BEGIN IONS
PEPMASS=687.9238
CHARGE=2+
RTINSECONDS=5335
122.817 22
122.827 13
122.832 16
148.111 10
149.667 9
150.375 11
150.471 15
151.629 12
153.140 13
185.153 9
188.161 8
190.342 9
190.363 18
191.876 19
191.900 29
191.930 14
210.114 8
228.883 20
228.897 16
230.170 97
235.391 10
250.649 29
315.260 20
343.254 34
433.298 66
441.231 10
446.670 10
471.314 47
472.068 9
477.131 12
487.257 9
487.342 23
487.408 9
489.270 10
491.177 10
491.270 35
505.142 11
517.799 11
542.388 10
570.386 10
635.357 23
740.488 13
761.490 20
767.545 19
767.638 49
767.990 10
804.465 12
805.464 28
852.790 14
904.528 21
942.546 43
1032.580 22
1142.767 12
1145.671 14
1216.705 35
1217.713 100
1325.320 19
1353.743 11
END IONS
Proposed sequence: (+229.16)-LQVGLSDGK(+229.16) [99%]
Modified residues: a TMT 6/10/11-plex tag on the N-terminus and a TMT 6/10/11-plex tag on K9
Formula: C55[13C]8H109N13[15N]2O18
Precursor error: +3.4 ppm
Matched intensity: 36%
Cleavages seen: 5 of 8
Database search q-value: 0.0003
Marked peaks: y2 (433.30), y4 (635.36), y6 (805.46), y7 (904.53), y8 (1032.58), b1 (343.25), b2 (471.31), b3 (570.39), b5 (740.49), b7 (942.55), a1 (315.26), a3 (542.39), intact tag (230.17)

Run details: Species of origin: Lacticaseibacillus rhamnosus. Experimental condition: strain: BS-Pro-8 (KCTC 15876BP); material: bacterial vesicles (extracellular vesicles and cell-derived vesicles, pooled); method: TMT 6-plex, nano-LC C18, Orbitrap Exploris 480; tmt channels: extracellular vesicles and cell-derived vesicles. The digest was prepared with trypsin. MS/MS fragmentation: HCD.